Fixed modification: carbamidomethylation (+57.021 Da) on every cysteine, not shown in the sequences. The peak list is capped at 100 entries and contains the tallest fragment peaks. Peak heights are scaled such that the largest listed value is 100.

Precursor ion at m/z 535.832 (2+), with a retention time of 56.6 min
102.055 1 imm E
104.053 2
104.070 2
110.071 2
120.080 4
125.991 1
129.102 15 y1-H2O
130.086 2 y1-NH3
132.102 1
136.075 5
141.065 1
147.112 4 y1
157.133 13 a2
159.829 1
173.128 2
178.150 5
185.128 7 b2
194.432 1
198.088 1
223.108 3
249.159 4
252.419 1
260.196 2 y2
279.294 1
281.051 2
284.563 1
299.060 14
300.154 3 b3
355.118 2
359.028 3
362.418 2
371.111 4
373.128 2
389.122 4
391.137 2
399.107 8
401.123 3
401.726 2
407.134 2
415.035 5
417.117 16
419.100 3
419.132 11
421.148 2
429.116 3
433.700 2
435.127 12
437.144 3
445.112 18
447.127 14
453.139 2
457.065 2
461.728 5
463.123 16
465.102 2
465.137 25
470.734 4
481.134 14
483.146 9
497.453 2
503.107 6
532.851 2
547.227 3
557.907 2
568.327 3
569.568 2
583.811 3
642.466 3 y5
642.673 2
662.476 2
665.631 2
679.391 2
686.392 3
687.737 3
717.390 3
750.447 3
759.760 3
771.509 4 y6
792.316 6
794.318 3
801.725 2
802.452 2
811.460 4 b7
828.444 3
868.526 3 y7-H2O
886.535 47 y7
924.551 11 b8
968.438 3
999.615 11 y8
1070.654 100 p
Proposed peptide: ALDEIRLLK
Estimated probability: 99%
Modifications: none | Molecular formula: C48H87N13O14 | Monoisotopic mass: 1069.6495 Da | Backbone bonds with an ion: 6 of 8 | Source protein: SRSF protein kinase 1 (SRPK1, Q96SB4) | Position in protein: 121-129 | Taxon: Homo sapiens

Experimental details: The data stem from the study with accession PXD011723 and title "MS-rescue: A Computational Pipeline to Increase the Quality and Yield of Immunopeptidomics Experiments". Sample from Homo sapiens. There was no protease digestion in this experiment. Acquired on Orbitrap Fusion Lumos.